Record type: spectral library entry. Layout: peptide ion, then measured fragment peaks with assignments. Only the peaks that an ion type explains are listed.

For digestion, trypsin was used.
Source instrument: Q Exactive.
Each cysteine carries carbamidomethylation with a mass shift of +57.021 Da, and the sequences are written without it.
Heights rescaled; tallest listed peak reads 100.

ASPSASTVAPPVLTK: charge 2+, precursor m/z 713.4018
157.098	9	internal SP-CO
159.077	3	b2
167.082	16	internal SP-H2O
173.129	8	internal TV-CO
185.093	19	internal SP
201.124	2	internal TV
238.119	33	b3-H2O
248.161	10	y2
256.129	19	b3
294.182	11	internal PPV
325.151	14	b4-H2O
343.163	16	b4
361.245	11	y3
365.221	4	internal VAPP
396.188	8	b5-H2O
407.269	14	internal PPVL
414.200	3	b5
444.209	2	internal PSAST
483.222	2	b6-H2O
508.317	3	internal PPVLT
557.368	9	y5
634.365	6	y13++
636.408	3	y6-H2O
654.420	100	y6
683.337	5	b8-H2O
725.458	59	y7
754.374	2	b9-H2O
824.527	20	y8
925.570	16	y9
1012.610	29	y10
1083.644	13	y11
Probability correct: 99%

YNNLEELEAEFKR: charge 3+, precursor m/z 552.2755
173.092	7	internal EA-CO
175.119	71	y1
200.140	47	internal NL-CO
201.087	10	internal EA
215.139	37	internal LE-CO
228.135	31	internal NL
229.093	41	internal NN
231.097	9	internal EE-CO
241.082	8	internal EE-H2O
243.134	30	internal LE
250.119	10	a2
259.093	21	internal EE
261.087	35	b2-NH3
278.115	61	b2
281.160	8	y4-H2O++
303.216	9	y2
325.686	11	y5++
342.177	9	internal NNL
354.167	7	internal LEE-H2O
357.178	12	internal NLE
372.176	21	internal LEE
375.128	9	b3-NH3
392.158	22	b3
446.751	8	y7++
450.281	38	y3
579.329	40	y4
650.362	96	y5
761.389	22	y6-H2O
779.405	100	y6
892.486	63	y7
1003.524	9	y8-H2O
1021.536	52	y8
1150.570	42	y9
Probability correct: 99%